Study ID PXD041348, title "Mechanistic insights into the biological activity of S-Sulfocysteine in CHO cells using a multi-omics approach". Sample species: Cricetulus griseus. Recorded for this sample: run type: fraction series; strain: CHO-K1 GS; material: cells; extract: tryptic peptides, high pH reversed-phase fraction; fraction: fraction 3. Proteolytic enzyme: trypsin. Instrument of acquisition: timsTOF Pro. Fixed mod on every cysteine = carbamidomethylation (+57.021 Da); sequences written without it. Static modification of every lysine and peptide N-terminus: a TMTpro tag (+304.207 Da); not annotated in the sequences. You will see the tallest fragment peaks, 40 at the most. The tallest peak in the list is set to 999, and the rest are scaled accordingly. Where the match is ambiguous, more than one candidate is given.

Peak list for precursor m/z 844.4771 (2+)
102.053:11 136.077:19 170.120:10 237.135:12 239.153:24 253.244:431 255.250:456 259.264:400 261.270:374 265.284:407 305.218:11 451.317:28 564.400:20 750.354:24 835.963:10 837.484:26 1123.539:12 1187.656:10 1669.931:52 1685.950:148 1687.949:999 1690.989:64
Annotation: y1 +K = 451.317 | y2 +I = 564.400 | b4 = 750.354 | precursor-NH3²⁺ = 835.963 | precursor = 1687.949
Possible identities:
* SENDLNFIK - leaning, 65%